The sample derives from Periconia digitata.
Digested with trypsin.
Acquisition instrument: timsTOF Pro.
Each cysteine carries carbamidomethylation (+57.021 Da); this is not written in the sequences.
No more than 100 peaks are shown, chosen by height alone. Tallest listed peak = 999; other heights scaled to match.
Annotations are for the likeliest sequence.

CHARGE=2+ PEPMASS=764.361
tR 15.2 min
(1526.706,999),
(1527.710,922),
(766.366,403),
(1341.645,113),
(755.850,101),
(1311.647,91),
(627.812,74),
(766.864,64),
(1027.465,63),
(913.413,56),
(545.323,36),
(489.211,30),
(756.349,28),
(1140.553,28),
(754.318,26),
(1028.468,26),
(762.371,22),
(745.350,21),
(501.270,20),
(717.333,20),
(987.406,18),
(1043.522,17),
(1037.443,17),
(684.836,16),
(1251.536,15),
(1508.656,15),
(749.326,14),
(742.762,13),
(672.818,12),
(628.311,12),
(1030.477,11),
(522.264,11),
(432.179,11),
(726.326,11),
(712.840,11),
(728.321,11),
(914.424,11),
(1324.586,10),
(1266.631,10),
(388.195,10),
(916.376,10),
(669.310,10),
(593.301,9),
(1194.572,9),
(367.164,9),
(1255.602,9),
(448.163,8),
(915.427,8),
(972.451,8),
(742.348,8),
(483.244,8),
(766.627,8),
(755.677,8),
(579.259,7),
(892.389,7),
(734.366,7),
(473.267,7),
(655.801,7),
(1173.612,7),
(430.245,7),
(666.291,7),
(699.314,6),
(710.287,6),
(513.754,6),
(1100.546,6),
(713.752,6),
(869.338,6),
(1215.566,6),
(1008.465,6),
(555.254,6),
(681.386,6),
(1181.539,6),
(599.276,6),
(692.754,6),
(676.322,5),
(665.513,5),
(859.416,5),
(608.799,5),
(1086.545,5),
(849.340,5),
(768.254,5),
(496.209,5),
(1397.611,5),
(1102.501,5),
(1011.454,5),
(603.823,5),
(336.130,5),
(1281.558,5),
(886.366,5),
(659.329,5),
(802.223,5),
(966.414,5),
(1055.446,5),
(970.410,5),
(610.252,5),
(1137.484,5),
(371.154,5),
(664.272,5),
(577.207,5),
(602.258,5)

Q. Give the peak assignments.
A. 555.254 is y4, 669.310 is y5 +N, 766.366 is y6 +P, 913.413 is y7 +F, 1027.465 is y8 +N, 1140.553 is y9 +I, 627.812 is y10 2+ +N, 1341.645 is y11 +S, 501.270 is b5, 762.371 is b7 +NF, 859.416 is b8 +P, 749.326 is y6-NH3, 1324.586 is y11-NH3, 371.154 is b4-NH3, 745.350 is b7-NH3, 755.850 is p-NH3 2+, 628.311 is y10 2+ iso1, 756.349 is p-NH3 2+ iso1, 914.424 is y7 iso1, 915.427 is y7 iso2, 1028.468 is y8 iso1

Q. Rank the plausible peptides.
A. SVSNINFPNQDHR (confident, 99%)

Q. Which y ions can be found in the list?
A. y4, y5, y6, y7, y8, y9, y10 and y11.